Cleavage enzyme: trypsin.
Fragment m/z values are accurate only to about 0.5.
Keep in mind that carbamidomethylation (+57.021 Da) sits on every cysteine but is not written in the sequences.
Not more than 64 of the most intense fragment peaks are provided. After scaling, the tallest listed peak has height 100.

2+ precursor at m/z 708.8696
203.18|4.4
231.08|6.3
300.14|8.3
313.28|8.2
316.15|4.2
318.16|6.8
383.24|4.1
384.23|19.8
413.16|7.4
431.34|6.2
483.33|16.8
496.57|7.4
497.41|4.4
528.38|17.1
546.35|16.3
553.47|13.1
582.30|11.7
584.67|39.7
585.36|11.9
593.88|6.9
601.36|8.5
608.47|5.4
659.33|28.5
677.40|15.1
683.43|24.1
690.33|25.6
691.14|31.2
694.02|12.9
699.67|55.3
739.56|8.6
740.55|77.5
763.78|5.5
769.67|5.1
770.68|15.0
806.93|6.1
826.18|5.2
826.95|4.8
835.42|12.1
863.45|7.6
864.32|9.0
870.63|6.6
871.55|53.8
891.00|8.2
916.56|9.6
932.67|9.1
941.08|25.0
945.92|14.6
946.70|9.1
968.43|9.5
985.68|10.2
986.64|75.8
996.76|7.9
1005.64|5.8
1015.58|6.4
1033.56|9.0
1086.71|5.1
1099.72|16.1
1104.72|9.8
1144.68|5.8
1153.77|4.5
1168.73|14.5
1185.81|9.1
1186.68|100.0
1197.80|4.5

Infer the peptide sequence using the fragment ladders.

Precursor (2+) at m/z 708.8696: neutral mass 1415.725 Da.

y ions, from the C-terminus, starting at water plus a proton (19.018):
y? 313.28: +294.26 = a gap consistent with F + F, or F + M(+15.99), or M + Y, or M(+15.99) + M(+15.99)
y? 384.23: +70.95 = A
y? 483.33: +99.10 = V
y? 582.30: +98.97 = V
y? 683.43: +101.13 = T
y? 740.55: +57.12 = G
y? 871.55: +131.00 = M
y? 986.64: +115.09 = D
y? 1099.72: +113.08 = L/I
y? 1186.68: +86.96 = S
Interval from the last y ion to the full peptide (MH+): 230.05 = a gap consistent with D + D, or E + T, or M + V

b ions: N-terminus first, starting mass one proton (1.007):
b2 231.08: +230.07 = a gap consistent with D + D, or E + T, or M + V
b3 318.16: +87.08 = S
b4 431.34: +113.18 = L/I
b5 546.35: +115.01 = D
b6 677.40: +131.05 = M
b8 835.42: +158.02 = a gap consistent with A + S, or G + T
b10 1033.56: +198.14 = a gap consistent with P + T, or V + V
b11 1104.72: +71.16 = A
Interval from the last b ion to the full peptide (MH+ less H2O): 294.00 = a gap consistent with F + F, or F + M(+15.99), or M + Y, or M(+15.99) + M(+15.99)

From these steps alone: <230.07>SLDMGTVVA<294.26>. Each L may be isoleucine.

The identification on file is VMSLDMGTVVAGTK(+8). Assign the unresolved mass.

230.07: VM, 230.109 by calculation
294.26: GTK(+8), 294.178 by calculation
Calculated mass 1415.724 Da; observed 1415.725 Da.

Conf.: very strong
Fragment annotation: 203.18 -> a(2) | 231.08 -> b(2) | 300.14 -> b(3)-H2O | 313.28 -> y(3) | 318.16 -> b(3) | 384.23 -> y(4) | 413.16 -> b(4)-H2O | 431.34 -> b(4) | 483.33 -> y(5) | 528.38 -> b(5)-H2O | 546.35 -> b(5) | 582.30 -> y(6) | 593.88 -> y(12) 2+ | 659.33 -> b(6)-H2O | 677.40 -> b(6) | 683.43 -> y(7) | 699.67 -> parent-H2O 2+ | 740.55 -> y(8) | 835.42 -> b(8) | 871.55 -> y(9) | 916.56 -> b(9)-H2O | 986.64 -> y(10) | 1005.64 -> a(10) | 1015.58 -> b(10)-H2O | 1033.56 -> b(10) | 1086.71 -> b(11)-H2O | 1099.72 -> y(11) | 1104.72 -> b(11) | 1168.73 -> y(12)-H2O | 1186.68 -> y(12)